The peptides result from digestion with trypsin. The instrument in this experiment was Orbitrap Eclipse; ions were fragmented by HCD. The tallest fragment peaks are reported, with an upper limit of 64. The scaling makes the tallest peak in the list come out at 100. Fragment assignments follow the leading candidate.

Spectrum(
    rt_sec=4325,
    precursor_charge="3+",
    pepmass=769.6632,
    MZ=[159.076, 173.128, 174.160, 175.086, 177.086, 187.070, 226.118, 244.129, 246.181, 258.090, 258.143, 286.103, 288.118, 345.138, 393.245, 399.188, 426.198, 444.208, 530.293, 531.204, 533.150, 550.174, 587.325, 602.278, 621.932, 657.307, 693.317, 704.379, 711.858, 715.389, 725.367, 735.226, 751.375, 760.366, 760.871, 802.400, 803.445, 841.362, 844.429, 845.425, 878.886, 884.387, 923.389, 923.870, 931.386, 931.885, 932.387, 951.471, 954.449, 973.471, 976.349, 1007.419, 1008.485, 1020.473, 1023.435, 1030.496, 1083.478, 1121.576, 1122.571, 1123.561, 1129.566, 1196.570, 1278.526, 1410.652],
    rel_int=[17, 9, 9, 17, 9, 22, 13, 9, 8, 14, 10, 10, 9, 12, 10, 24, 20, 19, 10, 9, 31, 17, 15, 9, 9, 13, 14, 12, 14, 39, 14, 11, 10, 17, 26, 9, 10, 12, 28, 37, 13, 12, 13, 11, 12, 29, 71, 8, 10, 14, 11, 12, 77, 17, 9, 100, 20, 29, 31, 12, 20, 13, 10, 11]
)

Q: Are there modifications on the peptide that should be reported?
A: Yes. To be listed: carbamidomethylation on C7, carbamidomethylation on C8 and oxidation on W10.

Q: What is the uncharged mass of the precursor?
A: Mass (neutral) 2305.968 Da, computed as (m/z − 1.00728) × 3.

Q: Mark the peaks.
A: 246.181 is y2, 258.143 is b3, 288.118 is internal-TGE, 345.138 is internal-GTGE, 393.245 is y3, 426.198 is b5-18, 444.208 is b5, 533.150 is internal-PC[+57.0215]C[+57.0215]D, 587.325 is y5, 657.307 is y12-18^2, 715.389 is y7, 735.226 is internal-PC[+57.0215]C[+57.0215]DW[+15.9949], 844.429 is y8, 923.389 is y16-18^2, 923.870 is y16-17^2, 932.387 is y16^2, 973.471 is y9, 976.349 is b9, 1030.496 is y10, 1129.566 is y11

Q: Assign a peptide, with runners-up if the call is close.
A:
#1 VGTGEPC[+57.0215]C[+57.0215]DW[+15.9949]VGEEGAGHFVK | 85%
#2 VGTGEP[+15.9949]C[+57.0215]C[+57.0215]DWVGEEGAGHFVK | 5%
Positional isomers that this scan does not fully resolve.

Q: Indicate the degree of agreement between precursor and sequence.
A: The error is -2.4 ppm relative to the theoretical m/z of 769.6650.

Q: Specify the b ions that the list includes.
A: b3, b5 and b9.